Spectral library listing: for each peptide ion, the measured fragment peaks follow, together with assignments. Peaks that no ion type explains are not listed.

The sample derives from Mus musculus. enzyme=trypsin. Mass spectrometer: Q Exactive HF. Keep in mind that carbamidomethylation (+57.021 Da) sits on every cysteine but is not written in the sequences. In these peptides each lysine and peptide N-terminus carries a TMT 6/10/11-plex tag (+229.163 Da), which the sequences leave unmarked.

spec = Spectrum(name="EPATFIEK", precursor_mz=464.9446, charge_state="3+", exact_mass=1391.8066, mz=[102.056,120.081,141.102,169.098,215.140,230.171,243.134,244.158,252.134,270.146,331.218,359.213,376.276,456.266,487.309,499.309,505.319,527.304,600.356,610.341,618.403,628.351,747.425,757.410,765.471,775.420], intensity=[1.7,100.0,1.2,2.6,2.7,35.5,1.4,1.5,2.4,2.2,16.1,63.6,51.1,15.6,12.9,11.8,76.1,31.6,12.6,41.8,20.3,40.7,11.2,5.0,2.7,10.8], ion=["E immonium","F immonium","int(PA-CO)","int(PA)","int(IE-CO)","intact tag","int(IE)","y2-H2O++","int(PAT-H2O)","int(PAT)","a1","b1","y1","b2","y2-H2O","a3","y2","b3","a4","b4-H2O","y3","b4","a5","b5-H2O","y4","b5"])
Estimated confidence: secure, 99%

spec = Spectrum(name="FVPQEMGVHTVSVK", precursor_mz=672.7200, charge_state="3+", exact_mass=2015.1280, mz=[101.072,102.056,104.053,110.072,120.081,173.129,198.124,201.124,211.120,221.104,226.119,230.171,237.135,239.114,294.156,349.244,355.162,376.276,377.239,441.274,448.313,475.345,476.308,486.202,543.223,562.377,627.831,642.292,661.447,669.349,701.421,744.481,762.494,802.466,813.435,830.463,881.545,899.552,933.507,961.503,1018.526,1089.599,1117.594], intensity=[1.4,6.3,7.9,100.0,4.2,3.2,1.5,1.3,1.4,4.7,11.8,72.7,2.5,11.0,3.7,11.1,12.2,39.8,47.2,9.4,12.9,13.1,69.5,1.6,4.1,43.5,1.5,1.4,27.9,1.7,15.8,4.4,25.1,4.9,1.1,27.0,2.9,6.4,1.2,9.1,29.5,7.2,14.1], ion=["Q immonium","E immonium","M immonium","H immonium","F immonium","int(TV-CO)","int(PQ-CO)","int(TV)","int(HT-CO)","int(HT-H2O)","int(PQ)","intact tag","int(VH)","int(HT)","int(GVH)","a1","int(PQE)","y1","b1","y6-H2O++","a2","y2","b2","int(PQEM)","int(PQEMG)","y3","b9++","int(PQEMGV)","y4","b10-H2O++","b4","y5-H2O","y5","a5","b5-NH3","b5","y6-H2O","y6","a6","b6","b7","a8","b8"])
Estimated confidence: secure, 99%

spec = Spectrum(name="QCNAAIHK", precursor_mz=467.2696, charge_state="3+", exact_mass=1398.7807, mz=[110.072,133.043,230.171,251.151,257.171,275.081,330.234,346.118,358.229,376.276,490.265,495.324,513.336,518.260,604.307,615.275,626.419,632.304,675.345,686.316,697.461,703.341,746.383,757.349,774.379,859.464,887.461], intensity=[81.0,4.2,75.7,4.1,53.5,3.6,9.6,1.9,34.2,100.0,6.5,6.1,61.3,26.6,15.5,1.7,13.4,81.1,36.1,1.8,3.3,65.5,15.2,4.2,46.1,1.8,4.8], ion=["H immonium","C(cam) immonium","intact tag","int(IH)","y2++","int(CN)","a1","int(CNA)","b1","y1","a2","y2-H2O","y2","b2","a3","b3-NH3","y3","b3","a4","b4-NH3","y4","b4","a5","b5-NH3","b5","a6","b6"])
Estimated confidence: secure, 99%